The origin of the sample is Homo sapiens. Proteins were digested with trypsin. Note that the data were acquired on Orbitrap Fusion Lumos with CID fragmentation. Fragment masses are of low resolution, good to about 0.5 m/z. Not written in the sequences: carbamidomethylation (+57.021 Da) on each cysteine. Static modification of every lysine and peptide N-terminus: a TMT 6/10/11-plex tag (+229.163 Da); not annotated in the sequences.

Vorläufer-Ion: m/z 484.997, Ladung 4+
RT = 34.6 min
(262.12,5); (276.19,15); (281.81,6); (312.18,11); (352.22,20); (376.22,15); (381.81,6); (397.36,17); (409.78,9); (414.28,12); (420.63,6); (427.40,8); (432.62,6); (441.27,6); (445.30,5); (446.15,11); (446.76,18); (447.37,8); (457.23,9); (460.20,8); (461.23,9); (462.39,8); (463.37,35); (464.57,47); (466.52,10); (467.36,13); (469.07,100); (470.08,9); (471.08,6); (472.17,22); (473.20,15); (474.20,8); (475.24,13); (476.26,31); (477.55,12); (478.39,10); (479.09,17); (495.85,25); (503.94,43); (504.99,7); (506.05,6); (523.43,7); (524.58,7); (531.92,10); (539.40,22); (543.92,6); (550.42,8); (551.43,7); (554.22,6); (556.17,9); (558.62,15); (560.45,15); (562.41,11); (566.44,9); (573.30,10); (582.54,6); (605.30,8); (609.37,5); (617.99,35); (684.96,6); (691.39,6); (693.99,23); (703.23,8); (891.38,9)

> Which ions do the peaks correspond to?
mz,ion
276.19,b3^2
312.18,y2
352.22,y5^2
409.78,y6^2
414.28,b2
427.40,y3
446.76,b7^2
463.37,y12^3
466.52,y7^2
503.94,b8^2
556.17,y4
560.45,b9^2
617.99,b10^2
691.39,b11^2
693.99,y12^2
703.23,y5

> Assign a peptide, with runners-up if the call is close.
LAHGGQVNLDM(ox)EDHR - 99%

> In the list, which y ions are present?
y2, y3, y4, y5, y6, y7 and y12.

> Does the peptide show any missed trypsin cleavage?
None present.

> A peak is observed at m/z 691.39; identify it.
You are looking at b11^2 at m/z 691.39, which corresponds to the first 11 residues (LAHGGQVNLDM), charge 2+.

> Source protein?
NSFL1 cofactor p47 (NSFL1C, Q9UNZ2), residues 225 to 239.